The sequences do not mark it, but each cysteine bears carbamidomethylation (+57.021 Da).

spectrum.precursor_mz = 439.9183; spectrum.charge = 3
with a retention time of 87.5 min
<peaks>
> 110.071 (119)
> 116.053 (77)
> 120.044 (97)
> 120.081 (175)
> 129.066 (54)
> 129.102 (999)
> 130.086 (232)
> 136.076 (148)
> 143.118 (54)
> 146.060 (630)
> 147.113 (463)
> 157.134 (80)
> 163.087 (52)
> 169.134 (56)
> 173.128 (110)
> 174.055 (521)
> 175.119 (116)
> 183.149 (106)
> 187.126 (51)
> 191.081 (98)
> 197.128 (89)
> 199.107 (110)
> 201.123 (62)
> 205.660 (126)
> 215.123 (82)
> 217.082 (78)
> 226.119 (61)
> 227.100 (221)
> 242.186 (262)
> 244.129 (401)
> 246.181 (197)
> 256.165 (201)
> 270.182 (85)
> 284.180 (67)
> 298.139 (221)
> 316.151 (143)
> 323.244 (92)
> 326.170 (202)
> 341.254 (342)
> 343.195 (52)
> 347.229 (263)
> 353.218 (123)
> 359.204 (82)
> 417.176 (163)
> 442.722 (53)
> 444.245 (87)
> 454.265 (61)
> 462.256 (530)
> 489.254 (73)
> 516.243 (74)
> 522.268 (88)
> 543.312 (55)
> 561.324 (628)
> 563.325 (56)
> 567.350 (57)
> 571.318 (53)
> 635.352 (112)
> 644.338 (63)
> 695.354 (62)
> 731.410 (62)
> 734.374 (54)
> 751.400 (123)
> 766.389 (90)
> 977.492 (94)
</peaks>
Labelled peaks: 147.113 y1 +K, 246.181 y2 +V, 347.229 y3 +T, 462.256 y4 +D, 561.324 y5 +V, 751.400 y6 +W(kyn), 977.492 y8 +PE, 489.254 y8 2+, 242.186 b2 +LK, 341.254 b3 +V, 567.350 b5 +PE, 284.180 b5 2+, 129.102 y1-H2O, 130.086 y1-NH3, 444.245 y4-H2O, 543.312 y5-H2O, 734.374 y6-NH3, 323.244 b3-H2O, 298.139 internal-VDT-H2O, 316.151 internal-VDT, 326.170 internal-VPE, 417.176 internal-PEW(kyn), 454.265 internal-KVPE, 516.243 internal-VPEW(kyn)
Candidate: LKVPEW(kyn)VDTVK (high)
Modified residues: oxidation to kynurenine on W6
Molecular formula: C61H100N14O18
Theoretical neutral mass: 1316.7340 Da
Error: -0.7 ppm
Explained intensity: 53%
Backbone bonds with an ion: 8 of 10
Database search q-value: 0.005
Protein: Small ribosomal subunit protein eS19 (Rps19, Q9CZX8)
Protein positions: 28-38
Organism: Mus musculus
Observed mass: 1316.733 Da
Order not shown by the fragments: L1-K2, P4-E5

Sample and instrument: Sample: Mus musculus. Protein cleavage by trypsin. Note that the data were acquired on Orbitrap Exploris 480 with HCD fragmentation.